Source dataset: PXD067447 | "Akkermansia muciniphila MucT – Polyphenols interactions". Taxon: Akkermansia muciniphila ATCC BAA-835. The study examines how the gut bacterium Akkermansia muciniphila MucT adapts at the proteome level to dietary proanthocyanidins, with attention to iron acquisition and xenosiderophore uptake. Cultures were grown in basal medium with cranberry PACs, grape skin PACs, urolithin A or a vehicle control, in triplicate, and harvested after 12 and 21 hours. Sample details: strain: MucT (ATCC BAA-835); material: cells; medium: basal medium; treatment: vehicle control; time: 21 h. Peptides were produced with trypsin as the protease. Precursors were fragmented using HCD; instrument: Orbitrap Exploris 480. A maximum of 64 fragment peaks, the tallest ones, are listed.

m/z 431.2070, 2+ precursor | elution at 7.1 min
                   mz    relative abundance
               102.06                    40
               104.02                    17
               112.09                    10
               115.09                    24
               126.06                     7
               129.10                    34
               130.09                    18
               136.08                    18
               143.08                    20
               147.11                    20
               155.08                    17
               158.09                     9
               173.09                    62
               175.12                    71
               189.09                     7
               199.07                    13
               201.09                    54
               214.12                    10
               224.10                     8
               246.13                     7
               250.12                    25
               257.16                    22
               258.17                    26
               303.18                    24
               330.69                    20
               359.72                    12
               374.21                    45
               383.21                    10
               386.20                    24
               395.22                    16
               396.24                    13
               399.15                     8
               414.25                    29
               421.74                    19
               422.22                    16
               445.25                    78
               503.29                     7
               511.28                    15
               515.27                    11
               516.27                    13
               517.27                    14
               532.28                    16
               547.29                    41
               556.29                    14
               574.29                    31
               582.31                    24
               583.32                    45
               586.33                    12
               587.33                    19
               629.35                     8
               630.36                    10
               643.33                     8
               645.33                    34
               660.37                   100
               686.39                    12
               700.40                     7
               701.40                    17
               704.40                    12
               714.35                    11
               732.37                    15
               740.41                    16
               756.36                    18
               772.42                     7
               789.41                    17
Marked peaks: 175.12 = y1 +R; 303.18 = y3 +GA; 374.21 = y4 +A; 445.25 = y5 +A; 574.29 = y6 +E; 645.33 = y7 +A; 732.37 = y8 +S; 158.09 = y1-17; 556.29 = y6-18; 714.35 = y8-18; 199.07 = b2-18; 399.15 = b4-18; 102.06 = a1; 189.09 = a2; 112.09 = immonium R-17
Top candidate: ESAEAAGAR
How sure: 99%
Elemental formula: C33H56N12O15
Calculated mass: 860.3988 Da
Matched intensity: 29%
Observed mass: 860.399 Da
Residues the ladder does not order: G7-A8